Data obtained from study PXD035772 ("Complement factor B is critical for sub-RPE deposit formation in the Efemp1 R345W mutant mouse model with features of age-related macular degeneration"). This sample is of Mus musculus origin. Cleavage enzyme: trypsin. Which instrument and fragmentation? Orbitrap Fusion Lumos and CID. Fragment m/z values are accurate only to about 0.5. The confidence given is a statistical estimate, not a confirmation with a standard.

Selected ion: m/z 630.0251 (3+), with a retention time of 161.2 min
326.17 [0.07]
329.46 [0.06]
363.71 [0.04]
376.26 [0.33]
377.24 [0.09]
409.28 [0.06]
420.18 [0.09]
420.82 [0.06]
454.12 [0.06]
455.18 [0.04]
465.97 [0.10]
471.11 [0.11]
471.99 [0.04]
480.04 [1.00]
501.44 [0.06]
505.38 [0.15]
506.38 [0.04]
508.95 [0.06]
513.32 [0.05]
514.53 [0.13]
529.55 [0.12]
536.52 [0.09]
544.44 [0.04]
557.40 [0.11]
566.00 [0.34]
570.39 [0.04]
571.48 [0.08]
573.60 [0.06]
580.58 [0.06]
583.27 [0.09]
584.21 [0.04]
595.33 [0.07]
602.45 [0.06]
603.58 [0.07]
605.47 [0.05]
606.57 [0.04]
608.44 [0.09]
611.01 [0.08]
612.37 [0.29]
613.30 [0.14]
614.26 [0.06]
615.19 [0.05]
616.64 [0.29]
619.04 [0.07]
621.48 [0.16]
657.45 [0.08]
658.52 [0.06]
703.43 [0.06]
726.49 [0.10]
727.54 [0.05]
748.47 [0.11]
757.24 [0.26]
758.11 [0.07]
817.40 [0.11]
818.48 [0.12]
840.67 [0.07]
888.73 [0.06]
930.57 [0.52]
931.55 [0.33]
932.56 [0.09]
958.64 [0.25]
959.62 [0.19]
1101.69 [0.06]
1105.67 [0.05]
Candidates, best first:
  (+229.16)-VQSLC(+57.02)IPLDQEK(+229.16) (very strong)
Modified residues: a TMT 6/10/11-plex tag on the N-terminus, carbamidomethylation on C5 and a TMT 6/10/11-plex tag on K12
Calculated monoisotopic mass: 1887.0541 Da
Precursor error: -0.3 ppm
Matched intensity: 52%
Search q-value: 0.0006
Protein: Plasmalemma vesicle-associated protein (Plvap, Q91VC4)
Residues: 220-231
Taxon: Mus musculus
Assignments:
326.17 [0.07] ?
329.46 [0.06] ?
363.71 [0.04] ?
376.26 [0.33] y1
377.24 [0.09] y1 13C
409.28 [0.06] ?
420.18 [0.09] ?
420.82 [0.06] ?
454.12 [0.06] ?
455.18 [0.04] ?
465.97 [0.10] b6++
471.11 [0.11] ?
471.99 [0.04] ?
480.04 [1.00] y6++
501.44 [0.06] ?
505.38 [0.15] y2
506.38 [0.04] y2 13C
508.95 [0.06] ?
513.32 [0.05] ?
514.53 [0.13] b7++
529.55 [0.12] ?
536.52 [0.09] y7++
544.44 [0.04] b3
557.40 [0.11] ?
566.00 [0.34] ?
570.39 [0.04] ?
571.48 [0.08] ?
573.60 [0.06] ?
580.58 [0.06] ?
583.27 [0.09] ?
584.21 [0.04] ?
595.33 [0.07] ?
602.45 [0.06] ?
603.58 [0.07] ?
605.47 [0.05] ?
606.57 [0.04] ?
608.44 [0.09] ?
611.01 [0.08] ?
612.37 [0.29] ?
613.30 [0.14] ?
614.26 [0.06] ?
615.19 [0.05] ?
616.64 [0.29] y8++
619.04 [0.07] ?
621.48 [0.16] ?
657.45 [0.08] b4
658.52 [0.06] ?
703.43 [0.06] ?
726.49 [0.10] ?
727.54 [0.05] ?
748.47 [0.11] y4
757.24 [0.26] b11++
758.11 [0.07] ?
817.40 [0.11] b5
818.48 [0.12] ?
840.67 [0.07] ?
888.73 [0.06] ?
930.57 [0.52] b6
931.55 [0.33] b6 13C
932.56 [0.09] ?
958.64 [0.25] y6
959.62 [0.19] y6 13C
1101.69 [0.06] ?
1105.67 [0.05] ?